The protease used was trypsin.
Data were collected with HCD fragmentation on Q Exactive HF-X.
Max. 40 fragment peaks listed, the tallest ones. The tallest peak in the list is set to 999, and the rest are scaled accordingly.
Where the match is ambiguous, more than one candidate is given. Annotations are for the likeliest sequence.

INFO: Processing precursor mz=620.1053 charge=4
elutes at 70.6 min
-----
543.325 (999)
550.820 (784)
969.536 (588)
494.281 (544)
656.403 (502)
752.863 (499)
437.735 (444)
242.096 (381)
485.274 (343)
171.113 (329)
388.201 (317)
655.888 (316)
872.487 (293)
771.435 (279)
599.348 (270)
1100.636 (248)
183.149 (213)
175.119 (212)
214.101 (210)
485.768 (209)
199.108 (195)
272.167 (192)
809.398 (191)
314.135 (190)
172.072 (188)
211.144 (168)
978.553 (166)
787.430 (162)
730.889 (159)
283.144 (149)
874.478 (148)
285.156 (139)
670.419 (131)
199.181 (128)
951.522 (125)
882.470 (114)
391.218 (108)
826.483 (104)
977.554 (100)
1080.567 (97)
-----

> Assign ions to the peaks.
y1 (175.12), y5 (543.33), y5++ (272.17), y6 (656.40), y7 (771.44), y8 (872.49), y9 (969.54), y9++ (485.27), b7++ (388.20), b8 (874.48), b8++ (437.74), b9++ (494.28), b10 (1100.64), b10++ (550.82), b11++ (599.35), b12++ (655.89), y9-H2O (951.52), b9-NH3++ (485.77), GL internal (171.11), LP-CO internal (183.15), PT internal (199.11), LP internal (211.14), PTD internal (314.14)

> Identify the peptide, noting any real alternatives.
{"QGARQPHVLLPLPTPTDLPGLTR": 0.99}

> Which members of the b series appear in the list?
b7, b8, b9, b10, b11 and b12.